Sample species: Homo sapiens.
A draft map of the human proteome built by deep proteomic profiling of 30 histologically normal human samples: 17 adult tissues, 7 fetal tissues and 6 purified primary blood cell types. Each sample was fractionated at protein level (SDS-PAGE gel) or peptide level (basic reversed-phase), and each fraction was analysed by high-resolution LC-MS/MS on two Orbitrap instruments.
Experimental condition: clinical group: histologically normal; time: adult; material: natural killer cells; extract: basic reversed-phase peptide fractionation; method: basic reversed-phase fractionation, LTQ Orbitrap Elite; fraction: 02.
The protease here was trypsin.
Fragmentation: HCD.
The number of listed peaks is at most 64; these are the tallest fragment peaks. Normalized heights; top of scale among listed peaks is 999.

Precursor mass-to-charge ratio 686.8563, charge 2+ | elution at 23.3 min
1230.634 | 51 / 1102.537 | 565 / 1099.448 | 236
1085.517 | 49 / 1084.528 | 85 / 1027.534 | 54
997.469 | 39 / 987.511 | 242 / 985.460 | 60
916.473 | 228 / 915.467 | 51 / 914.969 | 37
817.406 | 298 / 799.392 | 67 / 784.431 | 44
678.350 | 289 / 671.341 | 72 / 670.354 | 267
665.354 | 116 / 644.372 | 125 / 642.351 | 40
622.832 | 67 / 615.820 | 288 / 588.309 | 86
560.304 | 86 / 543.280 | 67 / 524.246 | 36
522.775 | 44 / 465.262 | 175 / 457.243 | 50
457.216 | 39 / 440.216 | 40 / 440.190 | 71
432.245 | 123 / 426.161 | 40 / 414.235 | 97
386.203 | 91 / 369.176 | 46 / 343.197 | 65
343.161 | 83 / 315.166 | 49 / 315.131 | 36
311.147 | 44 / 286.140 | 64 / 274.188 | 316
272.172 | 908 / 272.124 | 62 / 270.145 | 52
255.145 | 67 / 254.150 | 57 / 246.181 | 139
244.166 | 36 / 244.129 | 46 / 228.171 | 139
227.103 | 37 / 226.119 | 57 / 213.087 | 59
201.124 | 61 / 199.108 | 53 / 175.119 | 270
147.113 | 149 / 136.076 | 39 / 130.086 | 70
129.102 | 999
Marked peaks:
- y1-H2O, 129.102
- y1-NH3, 130.086
- y1, 147.113
- y2-H2O, 228.171
- KD internal, 244.129
- y2, 246.181
- b2-NH3, 254.150
- DAV internal, 286.140
- QGE internal, 315.131
- KDA internal, 315.166
- b3-NH3, 369.176
- b3, 386.203
- y4-H2O, 414.235
- y4, 432.245
- b4-NH3, 440.216
- b4, 457.243
- y5-NH3, 543.280
- y5, 560.304
- y11^2, 615.820
- y6-H2O, 670.354
- y6-NH3, 671.341
- parent-NH3^2, 678.350
- y7-H2O, 799.392
- y7, 817.406
- y8, 916.473
- y9, 987.511
- y10-H2O, 1084.528
- y10-NH3, 1085.517
- y10, 1102.537
- y11, 1230.634
Matches: {"(+43.01)-VKDAVEQQGEVK": "99%"}
Monoisotopic mass: 1371.6994 Da
Mass error: -1.0 ppm
Intensity explained: 58%
Source protein: Cell growth-regulating nucleolar protein (LYAR, Q9NX58)
Neutral mass: 1371.698 Da